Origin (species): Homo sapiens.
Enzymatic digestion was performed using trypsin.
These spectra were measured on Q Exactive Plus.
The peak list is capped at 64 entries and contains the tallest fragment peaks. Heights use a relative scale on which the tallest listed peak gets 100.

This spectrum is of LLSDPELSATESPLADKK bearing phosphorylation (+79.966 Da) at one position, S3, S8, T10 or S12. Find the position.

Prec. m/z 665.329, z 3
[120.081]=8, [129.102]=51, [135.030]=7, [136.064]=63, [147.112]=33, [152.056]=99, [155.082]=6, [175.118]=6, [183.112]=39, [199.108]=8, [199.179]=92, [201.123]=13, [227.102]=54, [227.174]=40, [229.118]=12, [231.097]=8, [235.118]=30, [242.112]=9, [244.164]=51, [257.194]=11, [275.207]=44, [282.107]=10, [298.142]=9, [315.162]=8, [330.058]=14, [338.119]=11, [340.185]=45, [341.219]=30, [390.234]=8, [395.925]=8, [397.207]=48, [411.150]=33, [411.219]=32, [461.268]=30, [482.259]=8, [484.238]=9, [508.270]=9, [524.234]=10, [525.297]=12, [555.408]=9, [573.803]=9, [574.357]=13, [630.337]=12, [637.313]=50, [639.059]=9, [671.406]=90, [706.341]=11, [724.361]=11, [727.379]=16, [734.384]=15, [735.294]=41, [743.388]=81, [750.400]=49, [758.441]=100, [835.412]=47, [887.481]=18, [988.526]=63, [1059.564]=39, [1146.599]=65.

The modification must be on S3, not on S8, to fit b6 at 735.294, y14++ at 743.388 and y11 at 1146.599. The assignment to S3 agrees with y14++ at 743.388, y9 at 988.526 and y11 at 1146.599, while the assignment to T10 does not. y14++ at 743.388, y7 at 758.441 and y11 at 1146.599: consistent with S3, not with S12. The site is S3, that is, LLS[Phospho]DPELSATESPLADKK.

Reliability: 99%
Labelled peaks: y7 758.441, a2 199.179, y6 671.406, y14++ 743.388, y11 1146.599, y9 988.526, PE internal 227.102, y1-H2O 129.102, b6-H3PO4 637.313, b7-H3PO4 750.400, PLAD internal 397.207, y16-H3PO4++ 835.412, PEL internal 340.185, y2 275.207, b6 735.294, b2 227.174, y10 1059.564, LS-H2O internal 183.112, y1 147.112, b4-H3PO4 411.219, y4 461.268, y8 887.481, y14-H2O++ 734.384, y5 574.357, LS internal 201.123, y12++ 630.337, b5-H3PO4 508.270, y11++ 573.803, ADK internal 315.162, PE-CO internal 199.108, y3 390.234, TE internal 231.097